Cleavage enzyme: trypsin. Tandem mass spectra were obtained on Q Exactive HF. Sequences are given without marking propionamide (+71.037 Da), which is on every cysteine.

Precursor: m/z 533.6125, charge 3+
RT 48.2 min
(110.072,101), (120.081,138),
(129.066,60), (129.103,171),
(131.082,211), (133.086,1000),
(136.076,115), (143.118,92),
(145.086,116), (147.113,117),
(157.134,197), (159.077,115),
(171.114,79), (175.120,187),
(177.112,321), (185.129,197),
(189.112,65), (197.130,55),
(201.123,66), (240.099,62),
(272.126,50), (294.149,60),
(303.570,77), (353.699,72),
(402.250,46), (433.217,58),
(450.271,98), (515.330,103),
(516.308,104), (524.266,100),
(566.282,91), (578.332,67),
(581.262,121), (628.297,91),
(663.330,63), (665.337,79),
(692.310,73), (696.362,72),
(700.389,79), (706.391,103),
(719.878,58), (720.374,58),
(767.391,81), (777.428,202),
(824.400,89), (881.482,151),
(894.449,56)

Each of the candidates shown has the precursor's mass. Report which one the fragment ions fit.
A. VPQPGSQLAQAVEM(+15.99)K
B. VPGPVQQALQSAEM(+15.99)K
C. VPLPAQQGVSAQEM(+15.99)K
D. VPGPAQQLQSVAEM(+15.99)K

B: VPGPVQQALQSAEM(+15.99)K. b and y ions that find a matching peak: 4 for A, 8 for B, 3 for C and 3 for D.

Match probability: 99%
Interpreted peaks: 129.103 y1-H2O, 147.113 y1, 197.130 b2, 294.149 y2, 450.271 b5, 566.282 y10-H2O 2+, 578.332 b6, 581.262 y5, 706.391 b7, 777.428 b8